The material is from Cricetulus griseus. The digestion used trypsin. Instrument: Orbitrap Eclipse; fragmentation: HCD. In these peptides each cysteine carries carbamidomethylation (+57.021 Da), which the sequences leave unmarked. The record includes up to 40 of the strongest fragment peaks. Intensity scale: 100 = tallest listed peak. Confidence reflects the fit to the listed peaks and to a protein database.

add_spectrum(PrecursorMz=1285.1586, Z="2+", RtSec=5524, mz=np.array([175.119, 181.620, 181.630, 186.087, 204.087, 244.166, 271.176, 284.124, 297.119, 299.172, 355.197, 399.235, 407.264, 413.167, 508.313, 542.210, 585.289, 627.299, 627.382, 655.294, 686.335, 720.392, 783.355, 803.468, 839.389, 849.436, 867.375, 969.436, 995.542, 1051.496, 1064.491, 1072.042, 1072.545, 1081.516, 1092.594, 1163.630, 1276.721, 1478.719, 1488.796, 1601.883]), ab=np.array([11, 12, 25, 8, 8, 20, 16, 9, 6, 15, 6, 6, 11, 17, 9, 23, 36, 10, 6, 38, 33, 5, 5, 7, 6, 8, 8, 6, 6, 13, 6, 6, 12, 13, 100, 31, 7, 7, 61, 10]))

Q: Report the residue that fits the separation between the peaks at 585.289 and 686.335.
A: It works out to 101.046, which fits threonine (T) (residue mass 101.048).

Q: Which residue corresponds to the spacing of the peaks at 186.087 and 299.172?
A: The residue matching the gap of 113.085 is leucine or isoleucine (L/I), residue mass 113.084.

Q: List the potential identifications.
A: GAGLQPGEEELPDIAPPLVTPDEPK, probability 0.99

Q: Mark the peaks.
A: 244.17 = y2+, 585.29 = y5+, 686.34 = y6+, 995.54 = y9+, 1092.59 = y10+, 1163.63 = y11+, 1276.72 = y12+, 1488.80 = y14+, 1601.88 = y15+, 1072.04 = y20++, 186.09 = b3+, 299.17 = b4+, 839.39 = b9+, 1081.52 = b11+, 355.20 = y3-H2O+, 1064.49 = b11-NH3+, 271.18 = a4+, 284.12 = internal PGE, 407.26 = internal PPLV, 413.17 = internal PGEE, 508.31 = internal PPLVT, 542.21 = internal PGEEE, 655.29 = internal PGEEEL, 1072.55 = y20++ iso1

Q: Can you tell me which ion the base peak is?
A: That peak, m/z 1092.594, is y10+: the last 10 residues (PPLVTPDEPK), charge 1+.

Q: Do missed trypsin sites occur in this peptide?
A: No, none.

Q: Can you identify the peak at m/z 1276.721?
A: That's y12+ at m/z 1276.721, in other words the last 12 residues (IAPPLVTPDEPK), charge 1+.